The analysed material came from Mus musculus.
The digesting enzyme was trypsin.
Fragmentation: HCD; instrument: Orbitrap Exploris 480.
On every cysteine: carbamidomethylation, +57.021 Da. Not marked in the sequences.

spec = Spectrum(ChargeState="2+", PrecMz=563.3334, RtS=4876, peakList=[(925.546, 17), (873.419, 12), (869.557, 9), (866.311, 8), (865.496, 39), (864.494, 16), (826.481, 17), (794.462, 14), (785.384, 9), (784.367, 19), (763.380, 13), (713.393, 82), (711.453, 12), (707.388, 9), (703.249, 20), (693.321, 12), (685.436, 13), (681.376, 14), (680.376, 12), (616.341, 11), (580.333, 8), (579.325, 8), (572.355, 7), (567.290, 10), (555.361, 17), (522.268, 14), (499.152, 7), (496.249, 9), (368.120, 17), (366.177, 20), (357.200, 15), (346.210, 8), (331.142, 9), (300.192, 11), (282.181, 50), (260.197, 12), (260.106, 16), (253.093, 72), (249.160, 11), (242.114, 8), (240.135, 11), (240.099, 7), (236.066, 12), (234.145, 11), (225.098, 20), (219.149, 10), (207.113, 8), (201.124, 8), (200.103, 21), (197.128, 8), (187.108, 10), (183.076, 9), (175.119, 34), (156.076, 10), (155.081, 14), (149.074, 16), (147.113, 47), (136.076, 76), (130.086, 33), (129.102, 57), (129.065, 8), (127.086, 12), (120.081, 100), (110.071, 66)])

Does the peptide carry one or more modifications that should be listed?
No, none.

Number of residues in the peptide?
13 residues.

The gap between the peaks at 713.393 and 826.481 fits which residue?
Taking the difference yields 113.088, in agreement with leucine or isoleucine (L/I), residue mass 113.084.

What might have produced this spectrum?
VSLLPGGGVGAAK
ID confidence: very strong
Alternative assignments: nothing close

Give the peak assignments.
y1-H2O (129.102), y1-NH3 (130.086), y1 (147.113), b2 (187.108), internal GAA (200.103), y2-NH3 (201.124), b3-H2O (282.181), b3 (300.192), y4 (346.210), y9++ (357.200), y8 (616.341), y9 (713.393), y10 (826.481)